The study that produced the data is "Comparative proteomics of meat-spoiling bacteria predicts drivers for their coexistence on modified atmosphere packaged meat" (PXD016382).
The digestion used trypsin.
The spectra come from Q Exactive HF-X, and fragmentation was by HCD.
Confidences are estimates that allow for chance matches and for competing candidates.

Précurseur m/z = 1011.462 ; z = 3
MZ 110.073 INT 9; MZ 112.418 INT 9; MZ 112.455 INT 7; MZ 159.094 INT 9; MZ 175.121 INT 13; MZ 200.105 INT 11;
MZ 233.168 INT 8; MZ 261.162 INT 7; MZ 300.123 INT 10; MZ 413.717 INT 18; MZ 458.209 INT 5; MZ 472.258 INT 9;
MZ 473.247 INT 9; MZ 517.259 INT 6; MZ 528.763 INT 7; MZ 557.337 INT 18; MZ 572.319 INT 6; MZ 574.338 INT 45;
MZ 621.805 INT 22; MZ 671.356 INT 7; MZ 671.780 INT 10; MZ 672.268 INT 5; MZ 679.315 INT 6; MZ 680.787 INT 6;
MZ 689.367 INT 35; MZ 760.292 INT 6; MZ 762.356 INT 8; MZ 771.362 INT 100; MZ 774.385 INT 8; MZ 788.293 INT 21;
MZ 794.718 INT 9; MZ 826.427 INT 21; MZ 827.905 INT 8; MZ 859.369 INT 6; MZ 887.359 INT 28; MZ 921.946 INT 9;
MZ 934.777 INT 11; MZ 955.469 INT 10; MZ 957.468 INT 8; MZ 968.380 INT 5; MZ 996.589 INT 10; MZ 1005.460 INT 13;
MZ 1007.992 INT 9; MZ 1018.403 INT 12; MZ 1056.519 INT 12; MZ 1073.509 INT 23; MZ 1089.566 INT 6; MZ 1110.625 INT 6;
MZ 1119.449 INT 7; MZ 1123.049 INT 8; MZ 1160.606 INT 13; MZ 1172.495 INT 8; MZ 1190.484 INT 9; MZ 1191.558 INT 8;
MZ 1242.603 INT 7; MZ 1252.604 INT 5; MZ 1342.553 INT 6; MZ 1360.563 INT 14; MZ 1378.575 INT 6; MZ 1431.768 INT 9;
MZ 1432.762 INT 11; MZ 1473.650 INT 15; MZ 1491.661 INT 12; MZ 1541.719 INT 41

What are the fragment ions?
175.12 y1 +R | 574.34 y6 | 689.37 y7 +N[Deamidated] | 826.43 y8 +H | 413.72 y8²⁺ | 955.47 y9 +E | 1056.52 y10 +T | 528.76 y10²⁺ | 1242.60 y11 +W | 621.81 y11²⁺ | 679.32 y12²⁺ +D | 1541.72 y14 +PS | 771.36 y14²⁺ | 827.91 y15²⁺ +I | 921.95 y17²⁺ +ST | 957.47 y18²⁺ +A | 1007.99 y19²⁺ +T | 1073.51 y20²⁺ +M | 1123.05 y21²⁺ +V | 934.78 y26³⁺ | 788.29 b7 | 887.36 b8 +V | 1018.40 b9 +M | 1119.45 b10 +T | 1190.48 b11 +A | 1378.58 b13 +ST | 1491.66 b14 +I | 671.36 y7-H2O | 762.36 y14-H2O²⁺ | 1360.56 b13-H2O | 680.79 b13-H2O²⁺ | 1473.65 b14-H2O | 859.37 a8 | 1005.46 parent-H2O³⁺ | 300.12 int(PSD) | 110.07 imm H | 159.09 imm W

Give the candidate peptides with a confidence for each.
1) DDGSFEHVMTASTIPSDWTEHN[Deamidated]GSAALR (prob. 99%)